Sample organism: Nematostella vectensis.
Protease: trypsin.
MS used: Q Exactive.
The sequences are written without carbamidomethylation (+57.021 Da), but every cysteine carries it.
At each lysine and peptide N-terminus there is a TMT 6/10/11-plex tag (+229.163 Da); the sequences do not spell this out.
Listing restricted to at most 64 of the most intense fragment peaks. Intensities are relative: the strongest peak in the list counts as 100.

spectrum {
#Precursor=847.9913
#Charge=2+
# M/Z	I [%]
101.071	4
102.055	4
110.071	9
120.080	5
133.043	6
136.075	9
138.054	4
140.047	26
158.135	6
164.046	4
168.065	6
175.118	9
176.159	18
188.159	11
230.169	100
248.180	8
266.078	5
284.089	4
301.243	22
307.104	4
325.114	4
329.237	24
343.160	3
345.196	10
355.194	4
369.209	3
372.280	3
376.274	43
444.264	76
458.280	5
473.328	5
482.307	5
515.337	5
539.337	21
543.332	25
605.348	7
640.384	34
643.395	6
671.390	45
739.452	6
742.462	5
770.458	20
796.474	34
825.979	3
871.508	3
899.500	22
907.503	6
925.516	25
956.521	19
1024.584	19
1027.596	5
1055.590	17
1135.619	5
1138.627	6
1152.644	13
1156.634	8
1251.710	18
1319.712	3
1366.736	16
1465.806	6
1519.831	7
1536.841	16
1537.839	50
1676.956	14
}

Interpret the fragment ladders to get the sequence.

The 2+ precursor at m/z 847.9913 corresponds to a neutral mass of 1693.968 Da.

With water plus a proton (19.018) as the starting point, the y ladder from the C-terminus reads:
y1 376.274: +357.256 = K(+229.16)
y2 539.337: +163.063 = Y
y3 640.384: +101.047 = T
y4 739.452: +99.068 = V
y5 796.474: +57.022 = G
y6 925.516: +129.042 = E
y7 1024.584: +99.068 = V
y8 1152.644: +128.060 = Q
y9 1251.710: +99.066 = V
y10 1366.736: +115.026 = D
Delta mass, final y ion to intact peptide (MH+): 328.24 = V with the terminal +229.16

b series (read from the N-terminus; start 1.007, a proton):
b1 329.237: +328.230 = V with the terminal +229.16
b2 444.264: +115.027 = D
b3 543.332: +99.068 = V
b4 671.390: +128.058 = Q
b5 770.458: +99.068 = V
b6 899.500: +129.042 = E
b7 956.521: +57.021 = G
b8 1055.590: +99.069 = V
b9 1156.634: +101.044 = T
b10 1319.712: +163.078 = Y
Delta (MH+ - H2O - last b): 357.25 = K(+229.16)

Peptide: VDVQVEGVTYK | calculated mass: 1693.966 Da.

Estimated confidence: 99%
Matched peaks:
* 230.169 = cleaved tag
* 444.264 = b2
* 671.390 = b4
* 376.274 = y1
* 796.474 = y5
* 640.384 = y3
* 543.332 = b3
* 925.516 = y6
* 329.237 = b1
* 301.243 = a1
* 899.500 = b6
* 539.337 = y2
* 770.458 = b5
* 1024.584 = y7
* 956.521 = b7
* 1251.710 = y9
* 1055.590 = b8
* 1366.736 = y10
* 1152.644 = y8
* 136.075 = imm. Y
* 1156.634 = b9
* 643.395 = a4
* 907.503 = y6-H2O
* 739.452 = y4
* 1138.627 = b9-H2O
* 1135.619 = y8-NH3
* 515.337 = a3
* 1027.596 = a8
* 742.462 = a5
* 101.071 = imm. Q
* 102.055 = imm. E
* 1319.712 = b10
* 871.508 = a6
* 343.160 = internal DVQ